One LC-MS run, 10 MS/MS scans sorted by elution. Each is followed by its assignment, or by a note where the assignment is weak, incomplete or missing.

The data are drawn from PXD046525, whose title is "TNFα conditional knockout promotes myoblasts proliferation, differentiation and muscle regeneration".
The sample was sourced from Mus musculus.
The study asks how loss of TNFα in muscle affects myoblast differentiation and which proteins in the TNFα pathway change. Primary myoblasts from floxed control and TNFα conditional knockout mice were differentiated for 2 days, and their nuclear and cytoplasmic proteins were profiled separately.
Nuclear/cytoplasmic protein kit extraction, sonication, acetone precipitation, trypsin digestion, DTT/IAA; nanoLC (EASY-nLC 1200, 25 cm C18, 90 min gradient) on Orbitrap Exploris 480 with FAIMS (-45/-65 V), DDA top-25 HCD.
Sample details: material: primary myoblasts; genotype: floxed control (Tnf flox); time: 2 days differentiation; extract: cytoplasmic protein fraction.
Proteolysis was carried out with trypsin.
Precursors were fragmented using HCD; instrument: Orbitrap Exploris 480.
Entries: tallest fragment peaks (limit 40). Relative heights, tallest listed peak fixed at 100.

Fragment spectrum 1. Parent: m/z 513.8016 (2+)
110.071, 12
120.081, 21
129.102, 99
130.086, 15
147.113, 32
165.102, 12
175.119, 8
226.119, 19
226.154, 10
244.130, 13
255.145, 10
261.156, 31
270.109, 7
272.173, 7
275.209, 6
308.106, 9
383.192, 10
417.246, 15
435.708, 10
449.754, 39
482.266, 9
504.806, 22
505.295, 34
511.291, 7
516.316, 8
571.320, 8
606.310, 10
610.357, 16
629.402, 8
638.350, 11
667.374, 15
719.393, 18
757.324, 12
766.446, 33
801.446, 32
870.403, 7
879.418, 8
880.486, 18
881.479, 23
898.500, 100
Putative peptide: KPGDLVGVNK - 0.99
Mods: none | Chemical formula: C45H79N13O14 | Error: +1.7 ppm | Share of listed intensity explained: 68% | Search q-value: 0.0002
Fragment matches:
110.071, 12 "unassigned"
120.081, 21 "unassigned"
129.102, 99 "y1-H2O"
130.086, 15 "y1-NH3"
147.113, 32 "y1"
165.102, 12 "unassigned"
175.119, 8 "unassigned"
226.119, 19 "unassigned"
226.154, 10 "b2"
244.130, 13 "y2-NH3"
255.145, 10 "unassigned"
261.156, 31 "y2"
270.109, 7 "int(PGD)"
272.173, 7 "unassigned"
275.209, 6 "unassigned"
308.106, 9 "unassigned"
383.192, 10 "int(PGDL)"
417.246, 15 "y4"
435.708, 10 "unassigned"
449.754, 39 "y9 2+"
482.266, 9 "unassigned"
504.806, 22 "unassigned"
505.295, 34 "unassigned"
511.291, 7 "b5"
516.316, 8 "y5"
571.320, 8 "unassigned"
606.310, 10 "unassigned"
610.357, 16 "b6"
629.402, 8 "y6"
638.350, 11 "unassigned"
667.374, 15 "b7"
719.393, 18 "unassigned"
757.324, 12 "unassigned"
766.446, 33 "b8"
801.446, 32 "y8"
870.403, 7 "unassigned"
879.418, 8 "unassigned"
880.486, 18 "b9"
881.479, 23 "y9-NH3"
898.500, 100 "y9"

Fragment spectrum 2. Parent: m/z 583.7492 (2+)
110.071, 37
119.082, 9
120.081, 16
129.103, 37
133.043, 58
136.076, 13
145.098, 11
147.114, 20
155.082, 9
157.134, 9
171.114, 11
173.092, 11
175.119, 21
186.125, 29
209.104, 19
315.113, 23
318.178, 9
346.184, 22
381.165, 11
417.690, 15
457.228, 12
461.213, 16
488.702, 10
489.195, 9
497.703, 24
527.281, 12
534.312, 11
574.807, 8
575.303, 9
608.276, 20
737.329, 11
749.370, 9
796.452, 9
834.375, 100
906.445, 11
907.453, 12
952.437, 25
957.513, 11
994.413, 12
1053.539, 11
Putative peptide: ATC(+57.02)PEFN(+0.98)GNR - 0.98
Mods: carbamidomethylation on C3 and deamidation on N7 | Chemical formula: C47H71N15O18S | Error: +1.4 ppm | Share of listed intensity explained: 53% | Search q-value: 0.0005
Fragment matches:
110.071, 37 "unassigned"
119.082, 9 "unassigned"
120.081, 16 "imm(F)"
129.103, 37 "unassigned"
133.043, 58 "imm(C(cam))"
136.076, 13 "unassigned"
145.098, 11 "a2"
147.114, 20 "unassigned"
155.082, 9 "b2-H2O"
157.134, 9 "unassigned"
171.114, 11 "unassigned"
173.092, 11 "b2"
175.119, 21 "y1"
186.125, 29 "unassigned"
209.104, 19 "unassigned"
315.113, 23 "b3-H2O"
318.178, 9 "unassigned"
346.184, 22 "y3"
381.165, 11 "unassigned"
417.690, 15 "y7 2+"
457.228, 12 "unassigned"
461.213, 16 "y4"
488.702, 10 "y8-H2O 2+"
489.195, 9 "y8-NH3 2+"
497.703, 24 "y8 2+"
527.281, 12 "unassigned"
534.312, 11 "unassigned"
574.807, 8 "unassigned"
575.303, 9 "unassigned"
608.276, 20 "y5"
737.329, 11 "y6"
749.370, 9 "unassigned"
796.452, 9 "unassigned"
834.375, 100 "y7"
906.445, 11 "unassigned"
907.453, 12 "unassigned"
952.437, 25 "unassigned"
957.513, 11 "unassigned"
994.413, 12 "y8"
1053.539, 11 "unassigned"

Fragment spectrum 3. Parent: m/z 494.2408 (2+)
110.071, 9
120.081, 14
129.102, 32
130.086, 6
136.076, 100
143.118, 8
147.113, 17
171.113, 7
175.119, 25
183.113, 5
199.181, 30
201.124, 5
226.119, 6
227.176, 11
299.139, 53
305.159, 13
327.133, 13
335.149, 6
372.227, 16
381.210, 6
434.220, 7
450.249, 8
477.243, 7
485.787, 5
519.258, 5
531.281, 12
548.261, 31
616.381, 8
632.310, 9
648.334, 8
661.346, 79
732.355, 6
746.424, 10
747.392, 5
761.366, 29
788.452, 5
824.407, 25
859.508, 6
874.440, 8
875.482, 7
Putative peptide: YYLNVC(+57.02)R - 0.99
Mods: carbamidomethylation on C6 | Chemical formula: C44H66N12O12S | Error: +2.7 ppm | Share of listed intensity explained: 51% | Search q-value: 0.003
Fragment matches:
110.071, 9 "unassigned"
120.081, 14 "unassigned"
129.102, 32 "unassigned"
130.086, 6 "unassigned"
136.076, 100 "imm(Y)"
143.118, 8 "unassigned"
147.113, 17 "unassigned"
171.113, 7 "unassigned"
175.119, 25 "y1"
183.113, 5 "unassigned"
199.181, 30 "unassigned"
201.124, 5 "unassigned"
226.119, 6 "unassigned"
227.176, 11 "unassigned"
299.139, 53 "a2"
305.159, 13 "unassigned"
327.133, 13 "b2"
335.149, 6 "y2"
372.227, 16 "unassigned"
381.210, 6 "unassigned"
434.220, 7 "y3"
450.249, 8 "unassigned"
477.243, 7 "unassigned"
485.787, 5 "unassigned"
519.258, 5 "unassigned"
531.281, 12 "unassigned"
548.261, 31 "y4"
616.381, 8 "unassigned"
632.310, 9 "unassigned"
648.334, 8 "unassigned"
661.346, 79 "y5"
732.355, 6 "unassigned"
746.424, 10 "unassigned"
747.392, 5 "unassigned"
761.366, 29 "unassigned"
788.452, 5 "unassigned"
824.407, 25 "y6"
859.508, 6 "unassigned"
874.440, 8 "unassigned"
875.482, 7 "unassigned"

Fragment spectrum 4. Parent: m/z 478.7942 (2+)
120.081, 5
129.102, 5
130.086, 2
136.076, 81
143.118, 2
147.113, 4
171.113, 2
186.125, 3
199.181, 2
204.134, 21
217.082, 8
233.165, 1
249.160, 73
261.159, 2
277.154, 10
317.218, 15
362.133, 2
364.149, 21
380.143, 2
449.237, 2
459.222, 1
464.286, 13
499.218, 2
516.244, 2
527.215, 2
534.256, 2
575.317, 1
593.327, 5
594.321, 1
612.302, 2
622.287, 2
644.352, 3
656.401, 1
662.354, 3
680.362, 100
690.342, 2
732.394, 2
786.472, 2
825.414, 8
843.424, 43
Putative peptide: unknown

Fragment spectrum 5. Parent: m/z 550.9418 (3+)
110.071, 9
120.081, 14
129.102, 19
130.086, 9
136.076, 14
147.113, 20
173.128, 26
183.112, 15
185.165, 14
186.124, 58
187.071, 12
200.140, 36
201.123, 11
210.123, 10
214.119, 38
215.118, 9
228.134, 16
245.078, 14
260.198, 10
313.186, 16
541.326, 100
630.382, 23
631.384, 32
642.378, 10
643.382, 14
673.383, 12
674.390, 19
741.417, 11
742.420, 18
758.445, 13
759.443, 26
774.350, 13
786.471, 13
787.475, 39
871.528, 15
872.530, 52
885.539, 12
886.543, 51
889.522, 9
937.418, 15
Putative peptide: GELSTLLYN(+0.98)SHPYR - 0.40; alternatively MSQGFPSERDPSALK with an M+1 precursor - 0.15
Fragment matches (top candidate):
110.071, 9 "imm(H)"
120.081, 14 "unassigned"
129.102, 19 "unassigned"
130.086, 9 "unassigned"
136.076, 14 "imm(Y)"
147.113, 20 "unassigned"
173.128, 26 "unassigned"
183.112, 15 "unassigned"
185.165, 14 "unassigned"
186.124, 58 "unassigned"
187.071, 12 "b2"
200.140, 36 "unassigned"
201.123, 11 "unassigned"
210.123, 10 "unassigned"
214.119, 38 "unassigned"
215.118, 9 "unassigned"
228.134, 16 "unassigned"
245.078, 14 "unassigned"
260.198, 10 "unassigned"
313.186, 16 "unassigned"
541.326, 100 "unassigned"
630.382, 23 "unassigned"
631.384, 32 "unassigned"
642.378, 10 "unassigned"
643.382, 14 "unassigned"
673.383, 12 "unassigned"
674.390, 19 "unassigned"
741.417, 11 "unassigned"
742.420, 18 "unassigned"
758.445, 13 "unassigned"
759.443, 26 "unassigned"
774.350, 13 "y6"
786.471, 13 "unassigned"
787.475, 39 "unassigned"
871.528, 15 "unassigned"
872.530, 52 "unassigned"
885.539, 12 "unassigned"
886.543, 51 "unassigned"
889.522, 9 "unassigned"
937.418, 15 "y7"

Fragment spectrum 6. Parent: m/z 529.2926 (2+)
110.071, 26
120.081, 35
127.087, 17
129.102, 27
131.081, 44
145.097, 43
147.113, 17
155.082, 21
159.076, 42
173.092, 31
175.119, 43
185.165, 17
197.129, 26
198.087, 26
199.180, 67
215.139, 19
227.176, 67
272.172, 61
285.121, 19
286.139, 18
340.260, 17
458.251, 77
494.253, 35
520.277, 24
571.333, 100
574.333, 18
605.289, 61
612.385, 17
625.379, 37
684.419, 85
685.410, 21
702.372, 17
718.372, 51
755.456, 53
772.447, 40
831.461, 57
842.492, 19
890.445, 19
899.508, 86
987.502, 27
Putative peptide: ASGSALLWPR - 0.99
Mods: none | Chemical formula: C48H76N14O13 | Error: -0.9 ppm | Share of listed intensity explained: 52% | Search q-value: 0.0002
Fragment matches:
110.071, 26 "unassigned"
120.081, 35 "unassigned"
127.087, 17 "unassigned"
129.102, 27 "unassigned"
131.081, 44 "a2"
145.097, 43 "unassigned"
147.113, 17 "unassigned"
155.082, 21 "unassigned"
159.076, 42 "b2"
173.092, 31 "unassigned"
175.119, 43 "y1"
185.165, 17 "unassigned"
197.129, 26 "unassigned"
198.087, 26 "b3-H2O"
199.180, 67 "int(LL-CO)"
215.139, 19 "unassigned"
227.176, 67 "int(LL)"
272.172, 61 "y2"
285.121, 19 "b4-H2O"
286.139, 18 "unassigned"
340.260, 17 "unassigned"
458.251, 77 "y3"
494.253, 35 "unassigned"
520.277, 24 "unassigned"
571.333, 100 "y4"
574.333, 18 "unassigned"
605.289, 61 "unassigned"
612.385, 17 "unassigned"
625.379, 37 "unassigned"
684.419, 85 "y5"
685.410, 21 "unassigned"
702.372, 17 "unassigned"
718.372, 51 "unassigned"
755.456, 53 "y6"
772.447, 40 "unassigned"
831.461, 57 "unassigned"
842.492, 19 "y7"
890.445, 19 "unassigned"
899.508, 86 "y8"
987.502, 27 "unassigned"

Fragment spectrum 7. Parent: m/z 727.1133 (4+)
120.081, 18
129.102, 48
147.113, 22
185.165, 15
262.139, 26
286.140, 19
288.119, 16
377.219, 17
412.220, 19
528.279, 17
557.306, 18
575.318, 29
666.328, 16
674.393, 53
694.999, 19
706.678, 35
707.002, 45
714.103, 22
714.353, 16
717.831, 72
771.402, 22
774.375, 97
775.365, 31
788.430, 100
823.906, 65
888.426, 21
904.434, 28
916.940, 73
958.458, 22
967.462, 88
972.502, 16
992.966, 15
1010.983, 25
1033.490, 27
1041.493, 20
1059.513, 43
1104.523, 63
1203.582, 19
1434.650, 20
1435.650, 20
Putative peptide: KTFPTVNPSTGEVICQVAEGNKEDVDK - 0.99
Mods: none | Chemical formula: C124H201N33O45S | Error: +2.3 ppm | Share of listed intensity explained: 86% | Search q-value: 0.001
Fragment matches:
120.081, 18 "imm(F)"
129.102, 48 "y1-H2O"
147.113, 22 "y1"
185.165, 15 "unassigned"
262.139, 26 "y2"
286.140, 19 "int(PST)"
288.119, 16 "int(TGE)"
377.219, 17 "b3"
412.220, 19 "int(PTVN)"
528.279, 17 "b10-H2O 2+"
557.306, 18 "b5-H2O"
575.318, 29 "b5"
666.328, 16 "y12 2+"
674.393, 53 "b6"
694.999, 19 "unassigned"
706.678, 35 "y20 3+"
707.002, 45 "unassigned"
714.103, 22 "unassigned"
714.353, 16 "unassigned"
717.831, 72 "y13 2+"
771.402, 22 "b7-NH3"
774.375, 97 "y14 2+"
775.365, 31 "unassigned"
788.430, 100 "b7"
823.906, 65 "y15 2+"
888.426, 21 "y16 2+"
904.434, 28 "y8"
916.940, 73 "y17 2+"
958.458, 22 "y18-H2O 2+"
967.462, 88 "y18 2+"
972.502, 16 "b9"
992.966, 15 "unassigned"
1010.983, 25 "y19 2+"
1033.490, 27 "y9"
1041.493, 20 "unassigned"
1059.513, 43 "y20 2+"
1104.523, 63 "y10"
1203.582, 19 "y11"
1434.650, 20 "y13"
1435.650, 20 "y13 isotope"

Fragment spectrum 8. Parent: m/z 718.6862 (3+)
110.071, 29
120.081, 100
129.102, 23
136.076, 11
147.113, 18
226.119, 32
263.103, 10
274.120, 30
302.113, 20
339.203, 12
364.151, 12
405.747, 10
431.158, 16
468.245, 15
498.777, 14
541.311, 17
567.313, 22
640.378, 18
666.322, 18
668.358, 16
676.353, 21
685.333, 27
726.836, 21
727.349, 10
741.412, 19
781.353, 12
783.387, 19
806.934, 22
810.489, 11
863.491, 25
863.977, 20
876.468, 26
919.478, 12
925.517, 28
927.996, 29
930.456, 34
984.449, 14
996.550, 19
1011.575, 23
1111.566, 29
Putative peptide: ASHFELPSDFFSLTAEEVK - 0.90
Mods: none | Chemical formula: C99H144N22O32 | Error: +2.4 ppm | Share of listed intensity explained: 32% | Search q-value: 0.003
Fragment matches:
110.071, 29 "imm(H)"
120.081, 100 "imm(F)"
129.102, 23 "y1-H2O"
136.076, 11 "unassigned"
147.113, 18 "y1"
226.119, 32 "unassigned"
263.103, 10 "unassigned"
274.120, 30 "unassigned"
302.113, 20 "unassigned"
339.203, 12 "unassigned"
364.151, 12 "unassigned"
405.747, 10 "unassigned"
431.158, 16 "unassigned"
468.245, 15 "unassigned"
498.777, 14 "unassigned"
541.311, 17 "unassigned"
567.313, 22 "unassigned"
640.378, 18 "unassigned"
666.322, 18 "unassigned"
668.358, 16 "unassigned"
676.353, 21 "y6"
685.333, 27 "b6"
726.836, 21 "unassigned"
727.349, 10 "unassigned"
741.412, 19 "unassigned"
781.353, 12 "unassigned"
783.387, 19 "y14-NH3 2+"
806.934, 22 "unassigned"
810.489, 11 "unassigned"
863.491, 25 "unassigned"
863.977, 20 "unassigned"
876.468, 26 "y8"
919.478, 12 "unassigned"
925.517, 28 "unassigned"
927.996, 29 "unassigned"
930.456, 34 "unassigned"
984.449, 14 "b9"
996.550, 19 "unassigned"
1011.575, 23 "unassigned"
1111.566, 29 "unassigned"

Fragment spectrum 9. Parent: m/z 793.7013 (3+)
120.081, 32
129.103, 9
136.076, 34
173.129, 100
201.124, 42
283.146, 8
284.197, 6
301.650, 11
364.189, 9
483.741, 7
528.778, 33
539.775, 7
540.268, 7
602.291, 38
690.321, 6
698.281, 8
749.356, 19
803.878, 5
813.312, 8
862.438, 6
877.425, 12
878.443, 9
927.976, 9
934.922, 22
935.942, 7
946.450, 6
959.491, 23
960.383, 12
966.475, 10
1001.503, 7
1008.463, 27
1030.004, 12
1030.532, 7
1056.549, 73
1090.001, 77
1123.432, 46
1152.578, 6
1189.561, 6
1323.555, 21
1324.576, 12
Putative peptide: TVYFDFQVGEDPPLFPSENR plus a sodium ion in place of a proton (+21.982 Da), site not determined - 0.90
Fragment matches:
120.081, 32 "imm(F)"
129.103, 9 "unassigned"
136.076, 34 "imm(Y)"
173.129, 100 "a2"
201.124, 42 "b2"
283.146, 8 "unassigned"
284.197, 6 "unassigned"
301.650, 11 "y5 2+"
364.189, 9 "b3"
483.741, 7 "unassigned"
528.778, 33 "y9 2+"
539.775, 7 "unassigned"
540.268, 7 "unassigned"
602.291, 38 "y5"
690.321, 6 "y12 2+"
698.281, 8 "unassigned"
749.356, 19 "y6"
803.878, 5 "y14 2+"
813.312, 8 "unassigned"
862.438, 6 "y7"
877.425, 12 "y15 2+"
878.443, 9 "unassigned"
927.976, 9 "unassigned"
934.922, 22 "y16 2+"
935.942, 7 "unassigned"
946.450, 6 "unassigned"
959.491, 23 "y8"
960.383, 12 "unassigned"
966.475, 10 "unassigned"
1001.503, 7 "unassigned"
1008.463, 27 "y17 2+"
1030.004, 12 "unassigned"
1030.532, 7 "unassigned"
1056.549, 73 "y9"
1090.001, 77 "y18 2+"
1123.432, 46 "unassigned"
1152.578, 6 "unassigned"
1189.561, 6 "unassigned"
1323.555, 21 "b11"
1324.576, 12 "unassigned"

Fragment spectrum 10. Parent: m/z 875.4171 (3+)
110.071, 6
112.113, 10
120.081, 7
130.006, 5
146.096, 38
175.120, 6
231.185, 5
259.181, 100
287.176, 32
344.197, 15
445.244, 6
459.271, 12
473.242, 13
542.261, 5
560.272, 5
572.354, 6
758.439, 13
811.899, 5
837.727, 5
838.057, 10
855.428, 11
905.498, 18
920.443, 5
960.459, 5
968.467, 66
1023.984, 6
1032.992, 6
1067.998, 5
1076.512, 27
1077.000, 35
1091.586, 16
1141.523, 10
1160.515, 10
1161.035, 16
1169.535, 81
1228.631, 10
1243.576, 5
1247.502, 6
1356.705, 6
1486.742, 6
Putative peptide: (+26.02)-IFGESEPESHEQHWFWIGLNR - 0.85
Mods: an acetaldehyde adduct on the N-terminus | Error: +1.9 ppm | Share of listed intensity explained: 80% | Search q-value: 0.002
Fragment matches:
110.071, 6 "imm(H)"
112.113, 10 "a1"
120.081, 7 "imm(F)"
130.006, 5 "unassigned"
146.096, 38 "unassigned"
175.120, 6 "y1"
231.185, 5 "unassigned"
259.181, 100 "a2"
287.176, 32 "b2"
344.197, 15 "b3"
445.244, 6 "a4"
459.271, 12 "y4"
473.242, 13 "b4"
542.261, 5 "b5-H2O"
560.272, 5 "b5"
572.354, 6 "y5"
758.439, 13 "y6"
811.899, 5 "y12 2+"
837.727, 5 "unassigned"
838.057, 10 "unassigned"
855.428, 11 "y13 2+"
905.498, 18 "y7"
920.443, 5 "unassigned"
960.459, 5 "unassigned"
968.467, 66 "y15 2+"
1023.984, 6 "y16-H2O 2+"
1032.992, 6 "y16 2+"
1067.998, 5 "y17-NH3 2+"
1076.512, 27 "y17 2+"
1077.000, 35 "unassigned"
1091.586, 16 "y8"
1141.523, 10 "unassigned"
1160.515, 10 "y19-H2O 2+"
1161.035, 16 "y19-NH3 2+"
1169.535, 81 "y19 2+"
1228.631, 10 "y9"
1243.576, 5 "unassigned"
1247.502, 6 "unassigned"
1356.705, 6 "y10"
1486.742, 6 "unassigned"